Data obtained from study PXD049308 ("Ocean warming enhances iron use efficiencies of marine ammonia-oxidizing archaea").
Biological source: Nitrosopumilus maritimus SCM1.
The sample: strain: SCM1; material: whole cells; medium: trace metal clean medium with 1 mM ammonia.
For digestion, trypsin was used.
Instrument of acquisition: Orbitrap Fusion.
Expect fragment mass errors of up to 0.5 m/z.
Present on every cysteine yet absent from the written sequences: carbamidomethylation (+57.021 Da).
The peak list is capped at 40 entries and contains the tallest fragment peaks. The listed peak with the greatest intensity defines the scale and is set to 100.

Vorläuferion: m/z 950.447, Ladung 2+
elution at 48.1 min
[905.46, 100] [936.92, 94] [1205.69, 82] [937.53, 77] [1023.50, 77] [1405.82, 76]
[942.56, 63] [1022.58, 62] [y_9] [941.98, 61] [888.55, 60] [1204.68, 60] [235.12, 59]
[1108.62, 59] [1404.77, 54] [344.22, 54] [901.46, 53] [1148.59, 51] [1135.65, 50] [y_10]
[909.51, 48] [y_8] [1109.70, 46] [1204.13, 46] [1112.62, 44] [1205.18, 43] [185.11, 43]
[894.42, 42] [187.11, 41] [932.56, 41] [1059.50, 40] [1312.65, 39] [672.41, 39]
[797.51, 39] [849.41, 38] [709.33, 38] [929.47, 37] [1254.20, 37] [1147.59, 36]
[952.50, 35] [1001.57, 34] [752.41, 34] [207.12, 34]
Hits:
* AGYTEDQILTACMLADK (weak)